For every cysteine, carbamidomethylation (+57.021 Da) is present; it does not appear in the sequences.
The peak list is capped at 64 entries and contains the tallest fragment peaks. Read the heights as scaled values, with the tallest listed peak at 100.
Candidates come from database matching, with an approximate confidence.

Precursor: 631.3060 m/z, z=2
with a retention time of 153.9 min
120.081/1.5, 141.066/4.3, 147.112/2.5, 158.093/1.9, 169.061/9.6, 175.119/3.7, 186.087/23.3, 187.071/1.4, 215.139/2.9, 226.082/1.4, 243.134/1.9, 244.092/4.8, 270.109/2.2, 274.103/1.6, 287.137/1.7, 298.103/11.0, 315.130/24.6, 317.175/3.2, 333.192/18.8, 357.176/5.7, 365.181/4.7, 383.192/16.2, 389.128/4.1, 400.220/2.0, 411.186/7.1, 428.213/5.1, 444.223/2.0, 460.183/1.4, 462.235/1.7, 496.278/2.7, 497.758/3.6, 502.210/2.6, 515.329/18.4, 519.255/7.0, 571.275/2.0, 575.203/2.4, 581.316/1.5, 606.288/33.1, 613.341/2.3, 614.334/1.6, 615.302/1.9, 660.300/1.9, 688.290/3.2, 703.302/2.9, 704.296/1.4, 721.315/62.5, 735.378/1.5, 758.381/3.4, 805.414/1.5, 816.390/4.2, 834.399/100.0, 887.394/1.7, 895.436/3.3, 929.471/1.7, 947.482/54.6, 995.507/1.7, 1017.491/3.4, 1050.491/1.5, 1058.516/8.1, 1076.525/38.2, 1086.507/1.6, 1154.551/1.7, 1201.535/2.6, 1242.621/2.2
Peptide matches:
1) ANELLDSGEWK (very strong, 99%)
Elemental formula: C55H84N14O20
Precursor mass error: -0.9 ppm
Share of listed intensity explained: 81%
Backbone bonds with an ion: 9 of 10
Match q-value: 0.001
Order not fixed by the main ion series: A1-N2
Assignments: 147.112 [y1] | 333.192 [y2] | 462.235 [y3] | 519.255 [y4] | 606.288 [y5] | 721.315 [y6] | 834.399 [y7] | 947.482 [y8] | 1076.525 [y9] | 186.087 [b2] | 315.130 [b3] | 428.213 [b4] | 444.223 [y3-18] | 703.302 [y6-18] | 816.390 [y7-18] | 929.471 [y8-18] | 1058.516 [y9-18] | 169.061 [b2-17] | 298.103 [b3-17] | 411.186 [b4-17] | 158.093 [a2] | 287.137 [a3] | 400.220 [a4] | 187.071 [int GE] | 215.139 [int EL-28] | 226.082 [int NE-18] | 243.134 [int EL] | 244.092 [int NE] | 274.103 [int SGE] | 357.176 [int NEL] | 389.128 [int DSGE] | 460.183 [int SGEW]

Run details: Taxonomy: Schaalia odontolytica. Conditions of this sample: material: cell wall; medium: brain heart infusion (BHI) broth; time: 24 h growth; extract: mutanolysin-released cell wall proteins. The protease here was trypsin. Instrument of acquisition: Orbitrap Fusion.